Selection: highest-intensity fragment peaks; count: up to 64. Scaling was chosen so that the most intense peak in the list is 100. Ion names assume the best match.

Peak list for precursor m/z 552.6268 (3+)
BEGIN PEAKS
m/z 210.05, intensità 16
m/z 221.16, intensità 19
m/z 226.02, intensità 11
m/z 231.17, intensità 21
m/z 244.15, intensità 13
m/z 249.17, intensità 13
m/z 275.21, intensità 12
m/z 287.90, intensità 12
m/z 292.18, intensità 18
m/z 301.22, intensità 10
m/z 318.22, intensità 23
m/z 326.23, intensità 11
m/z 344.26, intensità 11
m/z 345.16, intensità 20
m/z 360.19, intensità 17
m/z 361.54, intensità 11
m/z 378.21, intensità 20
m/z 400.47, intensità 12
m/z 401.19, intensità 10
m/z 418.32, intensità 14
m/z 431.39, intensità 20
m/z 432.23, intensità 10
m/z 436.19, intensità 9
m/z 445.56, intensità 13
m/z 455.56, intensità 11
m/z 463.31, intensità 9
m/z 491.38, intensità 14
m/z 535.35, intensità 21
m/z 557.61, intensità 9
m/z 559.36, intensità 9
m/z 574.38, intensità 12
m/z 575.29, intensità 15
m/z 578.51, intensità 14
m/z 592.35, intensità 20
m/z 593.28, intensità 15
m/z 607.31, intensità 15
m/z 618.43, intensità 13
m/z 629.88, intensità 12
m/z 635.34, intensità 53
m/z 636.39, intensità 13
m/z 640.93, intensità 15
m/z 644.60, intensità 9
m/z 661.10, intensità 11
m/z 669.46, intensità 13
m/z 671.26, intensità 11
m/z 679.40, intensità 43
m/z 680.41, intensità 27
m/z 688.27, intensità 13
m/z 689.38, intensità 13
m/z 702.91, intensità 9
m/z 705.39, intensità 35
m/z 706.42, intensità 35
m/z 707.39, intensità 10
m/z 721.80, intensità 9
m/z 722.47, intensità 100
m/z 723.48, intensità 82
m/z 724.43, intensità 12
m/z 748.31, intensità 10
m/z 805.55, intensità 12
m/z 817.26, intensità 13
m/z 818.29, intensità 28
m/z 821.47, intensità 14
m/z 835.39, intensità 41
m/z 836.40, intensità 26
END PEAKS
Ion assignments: a2 at 221.16; b2-18 at 231.17; b2 at 249.17; y2-17 at 301.22; y2 at 318.22; b3-18 at 360.19; b3 at 378.21; b7^2 at 418.32; y3 at 431.39; b4 at 491.38; y4 at 578.51; b5 at 592.35; y5-17 at 618.43; y5 at 635.34; y5 13C at 636.39; y6-17 at 705.39; y6 at 722.47; y7 at 821.47; b7 at 835.39; b7 13C at 836.40
Proposed peptide: FTEITNEVSGFIK(+43.01)K - 0.90
Modifications: carbamylation on K13
Molecular formula: C75H118N18O24
Calculated mass: 1654.8566 Da
Error: +1.2 ppm
Cleavages seen: 10 of 13
Protein: Elongation factor 1-alpha (eef-1A.1, P53013)
Position in protein: 167-180
Taxon: Caenorhabditis elegans
Residues whose order the peaks leave open: F1-T2, N6-E7, K13-K14

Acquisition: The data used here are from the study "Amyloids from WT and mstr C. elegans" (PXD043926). Sampled organism(s): Caenorhabditis elegans. The sample: strain: N2; genotype: wild type; material: whole worms; time: young adult; extract: amyloid enrichment (water-recovered, NaCl-precipitated insoluble fraction). Enzymatic digestion was performed using trypsin. Setup: Orbitrap Fusion Lumos, HCD. Fragments were measured at unit resolution, so match them within 0.5 m/z.